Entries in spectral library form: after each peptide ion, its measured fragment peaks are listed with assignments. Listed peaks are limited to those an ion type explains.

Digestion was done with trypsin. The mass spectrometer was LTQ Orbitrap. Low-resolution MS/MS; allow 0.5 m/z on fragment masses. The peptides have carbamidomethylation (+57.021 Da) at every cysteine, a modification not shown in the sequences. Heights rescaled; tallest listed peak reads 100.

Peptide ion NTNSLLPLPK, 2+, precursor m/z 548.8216
'454.36' '90' <y4>;
'530.54' '100' <b5>;
'531.35' '35' <b5 13C>;
'567.57' '50' <y5>;
'625.50' '25' <b6-H2O>;
'643.35' '26' <b6>;
'680.50' '22' <y6>;
'853.56' '46' <b8>;
'881.72' '50' <y8>
How sure: confident, 99%

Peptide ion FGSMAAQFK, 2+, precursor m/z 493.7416
'205.17' '3' <b2>;
'292.20' '4' <b3>;
'294.20' '7' <y2>;
'382.92' '10' <y7-H2O²⁺>;
'422.24' '3' <y3>;
'484.91' '100' <precursor-H2O²⁺>;
'564.34' '11' <y5>;
'693.44' '3' <b7>;
'782.39' '11' <y7>;
'783.54' '1' <y7 13C>;
'839.36' '3' <y8>;
'840.43' '2' <b8>
How sure: confident, 99%

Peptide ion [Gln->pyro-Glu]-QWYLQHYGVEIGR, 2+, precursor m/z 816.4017
'345.35' '18' <y3>;
'433.36' '7' <a3>;
'461.22' '38' <b3>;
'465.83' '7' <y8²⁺>;
'474.41' '31' <y4>;
'573.27' '10' <y5>;
'574.27' '15' <b4>;
'575.40' '7' <b4 13C>;
'586.43' '11' <y10²⁺>;
'630.50' '61' <y6>;
'631.55' '10' <y6 13C>;
'668.24' '22' <y11²⁺>;
'793.48' '84' <y7>;
'794.32' '39' <y7 13C>;
'807.34' '39' <precursor-H2O²⁺>;
'839.45' '34' <b6>;
'930.55' '100' <y8>;
'931.52' '28' <y8 13C>;
'1002.53' '40' <b7>;
'1003.48' '9' <b7 13C>;
'1058.63' '30' <y9>;
'1059.68' '25' <y9 13C>;
'1158.55' '23' <b9>;
'1159.54' '11' <b9 13C>;
'1287.64' '37' <b10>;
'1288.54' '9' <b10 13C>;
'1400.72' '22' <b11>;
'1401.69' '13' <b11 13C>
How sure: confident, 99%